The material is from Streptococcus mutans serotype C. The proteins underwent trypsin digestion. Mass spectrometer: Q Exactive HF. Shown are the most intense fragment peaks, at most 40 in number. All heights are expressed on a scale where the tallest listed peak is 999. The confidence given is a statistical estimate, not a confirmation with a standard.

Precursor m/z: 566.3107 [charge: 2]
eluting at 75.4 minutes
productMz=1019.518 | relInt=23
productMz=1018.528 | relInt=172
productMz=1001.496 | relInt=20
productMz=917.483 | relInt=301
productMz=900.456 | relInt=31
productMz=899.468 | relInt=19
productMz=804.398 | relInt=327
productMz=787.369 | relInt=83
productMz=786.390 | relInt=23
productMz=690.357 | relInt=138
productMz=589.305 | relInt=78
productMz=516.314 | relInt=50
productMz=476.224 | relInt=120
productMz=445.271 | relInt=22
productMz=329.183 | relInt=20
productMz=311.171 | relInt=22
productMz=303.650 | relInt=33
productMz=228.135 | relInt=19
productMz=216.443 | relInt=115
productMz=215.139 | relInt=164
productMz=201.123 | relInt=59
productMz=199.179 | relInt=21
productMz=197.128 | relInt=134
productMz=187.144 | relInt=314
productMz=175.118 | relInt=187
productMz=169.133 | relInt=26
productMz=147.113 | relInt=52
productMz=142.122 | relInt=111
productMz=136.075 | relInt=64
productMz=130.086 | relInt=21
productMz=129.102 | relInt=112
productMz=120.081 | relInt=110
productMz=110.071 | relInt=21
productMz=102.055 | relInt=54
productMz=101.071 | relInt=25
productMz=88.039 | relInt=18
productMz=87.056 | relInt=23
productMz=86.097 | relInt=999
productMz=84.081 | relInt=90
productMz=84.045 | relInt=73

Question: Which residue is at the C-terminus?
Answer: R = arginine.

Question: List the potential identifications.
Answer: ITLNTIWDR - very strong

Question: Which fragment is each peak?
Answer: 86.10: immonium L/I | 87.06: immonium N | 88.04: immonium D | 175.12: y1 | 187.14: a2 | 197.13: b2-18 | 215.14: b2 | 228.14: int(LN) | 311.17: int(TLN-18) | 329.18: int(TLN) | 476.22: y3 | 589.31: y4 | 690.36: y5 | 786.39: y6-18 | 787.37: y6-17 | 804.40: y6 | 899.47: y7-18 | 900.46: y7-17 | 917.48: y7 | 1001.50: y8-17 | 1018.53: y8

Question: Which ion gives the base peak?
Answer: m/z 86.097 is due to immonium L/I, that is, the immonium ion of leucine or isoleucine.

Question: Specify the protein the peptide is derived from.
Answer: 6-phospho-beta-glucosidase (IGS65_002750, A0AAX1K4K0), residues 359 to 367.

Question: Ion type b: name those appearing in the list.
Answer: b2.

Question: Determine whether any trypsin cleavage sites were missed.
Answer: The peptide contains none.